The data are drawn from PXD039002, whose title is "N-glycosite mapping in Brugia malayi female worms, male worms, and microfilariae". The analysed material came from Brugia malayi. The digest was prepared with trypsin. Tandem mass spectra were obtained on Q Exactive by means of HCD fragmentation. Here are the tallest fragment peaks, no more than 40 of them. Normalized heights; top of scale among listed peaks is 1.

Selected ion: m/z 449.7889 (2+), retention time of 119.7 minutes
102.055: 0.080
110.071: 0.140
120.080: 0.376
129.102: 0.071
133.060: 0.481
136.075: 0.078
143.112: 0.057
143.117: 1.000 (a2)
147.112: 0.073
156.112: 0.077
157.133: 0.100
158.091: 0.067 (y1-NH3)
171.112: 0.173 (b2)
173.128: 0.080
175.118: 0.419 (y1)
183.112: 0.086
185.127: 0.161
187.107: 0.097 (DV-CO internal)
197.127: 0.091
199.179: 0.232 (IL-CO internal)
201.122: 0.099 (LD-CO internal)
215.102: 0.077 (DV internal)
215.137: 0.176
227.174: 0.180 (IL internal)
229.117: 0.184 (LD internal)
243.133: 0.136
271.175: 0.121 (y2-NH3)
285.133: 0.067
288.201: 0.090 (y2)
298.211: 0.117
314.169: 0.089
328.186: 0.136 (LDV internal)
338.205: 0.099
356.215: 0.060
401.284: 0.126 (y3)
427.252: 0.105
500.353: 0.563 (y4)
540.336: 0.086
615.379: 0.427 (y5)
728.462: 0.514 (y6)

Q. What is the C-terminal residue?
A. R, arginine.

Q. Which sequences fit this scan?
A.
* GILDVLIR (99%)